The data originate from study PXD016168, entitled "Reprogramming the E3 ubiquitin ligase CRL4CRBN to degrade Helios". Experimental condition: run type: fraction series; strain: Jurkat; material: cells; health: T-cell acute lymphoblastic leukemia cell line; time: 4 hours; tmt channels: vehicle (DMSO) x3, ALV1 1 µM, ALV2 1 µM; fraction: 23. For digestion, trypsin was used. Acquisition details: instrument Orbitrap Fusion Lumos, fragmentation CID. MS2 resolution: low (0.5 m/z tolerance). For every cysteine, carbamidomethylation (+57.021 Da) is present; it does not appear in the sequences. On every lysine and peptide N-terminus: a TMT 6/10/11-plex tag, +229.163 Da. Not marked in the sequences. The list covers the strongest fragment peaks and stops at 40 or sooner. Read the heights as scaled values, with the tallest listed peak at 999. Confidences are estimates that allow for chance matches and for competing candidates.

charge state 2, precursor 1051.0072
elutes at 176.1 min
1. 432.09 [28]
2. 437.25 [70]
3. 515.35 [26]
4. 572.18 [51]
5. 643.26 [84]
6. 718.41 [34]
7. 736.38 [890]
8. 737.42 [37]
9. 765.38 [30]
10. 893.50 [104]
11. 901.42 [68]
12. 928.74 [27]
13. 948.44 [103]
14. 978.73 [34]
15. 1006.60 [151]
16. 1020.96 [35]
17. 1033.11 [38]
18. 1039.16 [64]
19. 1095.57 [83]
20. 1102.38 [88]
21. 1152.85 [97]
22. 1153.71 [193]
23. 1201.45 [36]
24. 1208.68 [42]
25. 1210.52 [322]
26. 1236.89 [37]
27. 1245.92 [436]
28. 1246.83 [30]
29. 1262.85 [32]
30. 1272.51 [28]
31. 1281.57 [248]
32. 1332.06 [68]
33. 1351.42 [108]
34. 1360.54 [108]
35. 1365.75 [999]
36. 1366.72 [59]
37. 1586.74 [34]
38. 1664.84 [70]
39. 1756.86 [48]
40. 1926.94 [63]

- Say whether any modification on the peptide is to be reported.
  Negative.

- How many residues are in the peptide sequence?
  Residues: 16.

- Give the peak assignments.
  y3	437.25
b3	515.35
y6-H2O	718.41
y6	736.38
b5	765.38
b6	893.50
y8	948.44
a7	978.73
b7	1006.60
y9	1095.57
b8	1153.71
y10	1208.68
b10	1365.75
b10 13C	1366.72
y13	1586.74
b13	1664.84
y15	1756.86
b15	1926.94

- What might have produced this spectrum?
  DGLSYQIFPDPSDFDR
Reliability: very high
Not ruled out: none in contention

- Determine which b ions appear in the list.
  b3, b5, b6, b7, b8, b10, b13 and b15.

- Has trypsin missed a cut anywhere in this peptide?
  Missed sites: 0.

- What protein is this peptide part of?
  Protein LBH (LBH, Q53QV2), residues 38 to 53.

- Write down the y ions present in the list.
  y3, y6, y8, y9, y10, y13 and y15.